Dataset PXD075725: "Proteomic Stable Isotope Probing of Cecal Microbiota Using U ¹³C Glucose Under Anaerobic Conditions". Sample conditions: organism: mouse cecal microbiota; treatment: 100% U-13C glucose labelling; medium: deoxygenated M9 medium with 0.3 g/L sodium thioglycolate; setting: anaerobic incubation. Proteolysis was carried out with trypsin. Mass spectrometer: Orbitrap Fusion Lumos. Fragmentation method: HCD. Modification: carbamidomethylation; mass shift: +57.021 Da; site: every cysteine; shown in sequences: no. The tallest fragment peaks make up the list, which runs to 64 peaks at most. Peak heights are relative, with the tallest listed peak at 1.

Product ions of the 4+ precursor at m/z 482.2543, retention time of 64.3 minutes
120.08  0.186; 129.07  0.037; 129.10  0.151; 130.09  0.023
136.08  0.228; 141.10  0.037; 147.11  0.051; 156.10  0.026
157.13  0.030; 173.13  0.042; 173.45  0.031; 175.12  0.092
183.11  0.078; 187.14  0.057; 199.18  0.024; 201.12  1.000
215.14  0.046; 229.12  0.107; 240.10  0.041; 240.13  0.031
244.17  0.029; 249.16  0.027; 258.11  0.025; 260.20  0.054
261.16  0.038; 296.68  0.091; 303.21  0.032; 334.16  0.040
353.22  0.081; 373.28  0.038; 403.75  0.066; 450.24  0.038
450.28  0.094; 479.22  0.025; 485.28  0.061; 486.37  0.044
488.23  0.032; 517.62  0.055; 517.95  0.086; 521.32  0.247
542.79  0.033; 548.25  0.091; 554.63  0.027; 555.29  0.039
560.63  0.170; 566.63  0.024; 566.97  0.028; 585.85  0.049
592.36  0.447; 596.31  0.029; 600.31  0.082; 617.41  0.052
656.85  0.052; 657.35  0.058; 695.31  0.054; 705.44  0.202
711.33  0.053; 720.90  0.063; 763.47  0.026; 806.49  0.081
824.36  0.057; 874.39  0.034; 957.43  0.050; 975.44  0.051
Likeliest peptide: DLEQKIDDYTLAAFKR
Estimated probability: 0.99
Mods: none
Precursor error: -0.7 ppm
Bond coverage: 13 of 15
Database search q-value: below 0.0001
Precursor neutral mass: 1924.988 Da
Ions assigned:
120.08  0.186 = immonium F; 129.07  0.037 = unknown; 129.10  0.151 = unknown; 130.09  0.023 = unknown
136.08  0.228 = immonium Y; 141.10  0.037 = unknown; 147.11  0.051 = unknown; 156.10  0.026 = unknown
157.13  0.030 = unknown; 173.13  0.042 = unknown; 173.45  0.031 = unknown; 175.12  0.092 = y(1)
183.11  0.078 = unknown; 187.14  0.057 = int TL-CO; 199.18  0.024 = unknown; 201.12  1.000 = a(2)
215.14  0.046 = int TL; 229.12  0.107 = b(2); 240.10  0.041 = int EQ-H2O; 240.13  0.031 = unknown
244.17  0.029 = unknown; 249.16  0.027 = unknown; 258.11  0.025 = int EQ; 260.20  0.054 = unknown
261.16  0.038 = y(4)²⁺; 296.68  0.091 = y(5)²⁺; 303.21  0.032 = y(2); 334.16  0.040 = unknown
353.22  0.081 = y(6)²⁺; 373.28  0.038 = unknown; 403.75  0.066 = y(7)²⁺; 450.24  0.038 = unknown
450.28  0.094 = y(3); 479.22  0.025 = unknown; 485.28  0.061 = y(8)²⁺; 486.37  0.044 = unknown
488.23  0.032 = unknown; 517.62  0.055 = unknown; 517.95  0.086 = unknown; 521.32  0.247 = y(4)
542.79  0.033 = y(9)²⁺; 548.25  0.091 = unknown; 554.63  0.027 = unknown; 555.29  0.039 = unknown
560.63  0.170 = unknown; 566.63  0.024 = y(14)³⁺; 566.97  0.028 = y(14)³⁺ 13C; 585.85  0.049 = unknown
592.36  0.447 = y(5); 596.31  0.029 = b(5)-H2O; 600.31  0.082 = y(10)²⁺; 617.41  0.052 = unknown
656.85  0.052 = y(11)²⁺; 657.35  0.058 = y(11)²⁺ 13C; 695.31  0.054 = unknown; 705.44  0.202 = y(6)
711.33  0.053 = unknown; 720.90  0.063 = y(12)²⁺; 763.47  0.026 = unknown; 806.49  0.081 = y(7)
824.36  0.057 = unknown; 874.39  0.034 = unknown; 957.43  0.050 = unknown; 975.44  0.051 = unknown